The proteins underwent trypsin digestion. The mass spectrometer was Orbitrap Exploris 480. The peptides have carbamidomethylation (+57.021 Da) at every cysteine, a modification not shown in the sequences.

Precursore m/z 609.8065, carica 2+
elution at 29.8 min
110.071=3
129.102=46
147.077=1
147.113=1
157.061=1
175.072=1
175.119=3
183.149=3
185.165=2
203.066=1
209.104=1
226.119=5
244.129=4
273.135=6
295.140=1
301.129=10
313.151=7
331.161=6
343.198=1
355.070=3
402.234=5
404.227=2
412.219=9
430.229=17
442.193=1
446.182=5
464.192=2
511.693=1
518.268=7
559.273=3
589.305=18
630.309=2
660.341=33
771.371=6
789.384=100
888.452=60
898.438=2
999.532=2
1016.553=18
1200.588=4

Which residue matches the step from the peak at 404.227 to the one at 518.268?
The distance between the peaks is 114.041, which fits the residue mass of asparagine (N), 114.043.

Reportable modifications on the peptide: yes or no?
The answer is no.

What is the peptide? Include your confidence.
#1 SDKVEAANAASR 99%

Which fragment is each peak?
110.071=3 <?>
129.102=46 <?>
147.077=1 <?>
147.113=1 <?>
157.061=1 <?>
175.072=1 <a2>
175.119=3 <y1>
183.149=3 <?>
185.165=2 <?>
203.066=1 <b2>
209.104=1 <?>
226.119=5 <?>
244.129=4 <int DK>
273.135=6 <?>
295.140=1 <?>
301.129=10 <?>
313.151=7 <b3-H2O>
331.161=6 <b3>
343.198=1 <int DKV>
355.070=3 <?>
402.234=5 <a4>
404.227=2 <y4>
412.219=9 <b4-H2O>
430.229=17 <b4>
442.193=1 <?>
446.182=5 <?>
464.192=2 <?>
511.693=1 <?>
518.268=7 <y5>
559.273=3 <b5>
589.305=18 <y6>
630.309=2 <b6>
660.341=33 <y7>
771.371=6 <y8-H2O>
789.384=100 <y8>
888.452=60 <y9>
898.438=2 <?>
999.532=2 <?>
1016.553=18 <y10>
1200.588=4 <?>

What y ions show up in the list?
y1, y4, y5, y6, y7, y8, y9 and y10.